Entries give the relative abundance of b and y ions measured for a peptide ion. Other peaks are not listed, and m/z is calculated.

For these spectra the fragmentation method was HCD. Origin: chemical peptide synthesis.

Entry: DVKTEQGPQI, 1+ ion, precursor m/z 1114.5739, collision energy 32
215.103	5.0 b2
260.160	9.0 y2
343.198	19.0 b3
357.213	100.0 y3
414.235	54.0 y4
444.245	48.0 b4
542.293	54.0 y5
573.288	50.0 b5
671.336	19.0 y6
701.346	77.0 b6
758.368	56.0 b7
772.384	19.0 y7
855.421	8.0 b8
900.479	51.0 y8
983.479	31.0 b9
999.547	20.0 y9

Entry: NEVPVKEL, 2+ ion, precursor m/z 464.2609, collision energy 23
132.102	3.0 y1
244.093	55.0 b2
293.184	7.0 y5^2
342.718	2.0 y6^2
343.161	40.0 b3
389.239	9.0 y3
398.714	1.0 b7^2
488.308	2.0 y4
585.361	100.0 y5
684.429	31.0 y6
796.420	3.0 b7

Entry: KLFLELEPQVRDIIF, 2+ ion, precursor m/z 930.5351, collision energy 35
166.086	4.0 y1
242.186	15.0 b2
279.170	4.0 y2
389.255	21.0 b3
502.339	15.0 b4
631.381	14.0 b5
663.382	8.0 y5
677.398	1.0 b11^2
734.912	16.0 b12^2
744.465	9.0 b6
762.451	4.0 y6
791.454	10.0 b13^2
847.996	6.0 b14^2
873.508	13.0 b7
890.509	3.0 y7
987.562	100.0 y8
1098.619	6.0 b9
1116.605	27.0 y9
1229.689	28.0 y10
1358.731	12.0 y11
1471.816	2.0 y12